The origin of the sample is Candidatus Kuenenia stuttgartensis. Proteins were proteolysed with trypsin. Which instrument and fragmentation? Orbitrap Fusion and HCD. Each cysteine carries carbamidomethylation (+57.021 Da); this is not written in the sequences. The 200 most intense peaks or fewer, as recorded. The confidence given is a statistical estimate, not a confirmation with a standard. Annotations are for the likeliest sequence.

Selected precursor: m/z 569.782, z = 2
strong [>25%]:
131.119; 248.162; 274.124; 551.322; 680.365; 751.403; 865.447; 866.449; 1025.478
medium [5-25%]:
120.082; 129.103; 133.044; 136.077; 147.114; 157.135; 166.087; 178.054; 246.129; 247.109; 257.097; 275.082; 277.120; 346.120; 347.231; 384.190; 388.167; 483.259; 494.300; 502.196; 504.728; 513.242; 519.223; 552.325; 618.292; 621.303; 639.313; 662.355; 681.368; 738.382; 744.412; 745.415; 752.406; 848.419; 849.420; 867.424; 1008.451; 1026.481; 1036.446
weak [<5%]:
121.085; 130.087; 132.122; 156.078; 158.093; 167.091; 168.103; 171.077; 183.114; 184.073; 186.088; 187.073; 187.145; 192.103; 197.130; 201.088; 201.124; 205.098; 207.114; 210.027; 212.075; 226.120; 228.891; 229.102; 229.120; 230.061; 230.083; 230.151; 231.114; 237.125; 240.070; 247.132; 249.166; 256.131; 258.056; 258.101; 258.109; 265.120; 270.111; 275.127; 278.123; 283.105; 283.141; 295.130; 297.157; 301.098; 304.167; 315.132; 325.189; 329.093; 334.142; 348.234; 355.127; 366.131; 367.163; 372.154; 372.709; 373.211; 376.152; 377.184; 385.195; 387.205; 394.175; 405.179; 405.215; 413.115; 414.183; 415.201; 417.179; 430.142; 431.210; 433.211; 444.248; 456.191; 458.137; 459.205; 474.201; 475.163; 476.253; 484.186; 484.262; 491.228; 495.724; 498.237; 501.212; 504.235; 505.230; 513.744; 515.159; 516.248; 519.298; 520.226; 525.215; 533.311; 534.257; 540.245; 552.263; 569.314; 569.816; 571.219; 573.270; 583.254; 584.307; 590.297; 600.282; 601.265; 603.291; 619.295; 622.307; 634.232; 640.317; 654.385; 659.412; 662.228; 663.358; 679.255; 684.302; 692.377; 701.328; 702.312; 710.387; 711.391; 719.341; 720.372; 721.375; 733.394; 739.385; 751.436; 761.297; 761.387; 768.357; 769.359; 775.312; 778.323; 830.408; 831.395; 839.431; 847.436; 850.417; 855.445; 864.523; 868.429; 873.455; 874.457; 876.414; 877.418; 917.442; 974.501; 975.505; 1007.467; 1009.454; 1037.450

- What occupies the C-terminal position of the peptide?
  Lysine, written K.

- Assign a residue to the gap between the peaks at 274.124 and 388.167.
  The residue matching the gap of 114.043 is asparagine (N), residue mass 114.043.

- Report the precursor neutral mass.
  1137.549 Da, obtained as 2 × (m/z − 1.00728).

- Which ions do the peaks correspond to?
  y1: 147.11
y2: 248.16
y3: 347.23
y4: 494.30
y5: 551.32
y6: 680.37
y7: 751.40
y8: 865.45
y9: 1025.48
y9^2+: 513.24
b2: 274.12
b3: 388.17
b4: 459.21
y1-H2O: 129.10
y1-NH3: 130.09
y2-H2O: 230.15
y5-H2O: 533.31
y6-H2O: 662.36
y7-H2O: 733.39
y8-H2O: 847.44
y8-NH3: 848.42
y9-H2O: 1007.47
y9-NH3: 1008.45
y9-H2O^2+: 504.24
y9-NH3^2+: 504.73
b7-NH3: 775.31
a2: 246.13
a4: 431.21
internal NA-CO: 158.09
internal VT-H2O: 183.11
internal NA: 186.09
internal EG: 187.07
internal AE: 201.09
internal VT: 201.12
internal GF: 205.10
internal AEG: 258.11
internal CN: 275.08
internal GFV: 304.17
internal NAE: 315.13
internal EGF: 334.14
internal CNA: 346.12
internal NAEG: 372.15
internal AEGF: 405.18
internal GFVT: 405.22
internal EGFV: 433.21
internal CNAE: 475.16
Imm-F: 120.08
Imm-C(cam): 133.04
Imm-F iso1: 121.09
a2 iso1: 247.13
y2 iso1: 249.17
b2 iso1: 275.13
y3 iso1: 348.23
y9-NH3^2+ iso1: 505.23
y9^2+ iso1: 513.74
y5 iso1: 552.33
y6-H2O iso1: 663.36
y6 iso1: 681.37
y7 iso1: 752.41
y8-NH3 iso1: 849.42
y8-NH3 iso2: 850.42
y8 iso1: 866.45
y9-NH3 iso1: 1009.45
y9 iso1: 1026.48

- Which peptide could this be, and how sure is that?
  * LCNAEGFVTK: secure

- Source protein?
  Similar to NADH oxidase (kustd1906, Q1PZY3, Kuenenia stuttgartiensis), residues 49 to 58; the same sequence is also encoded elsewhere (other genes: 2).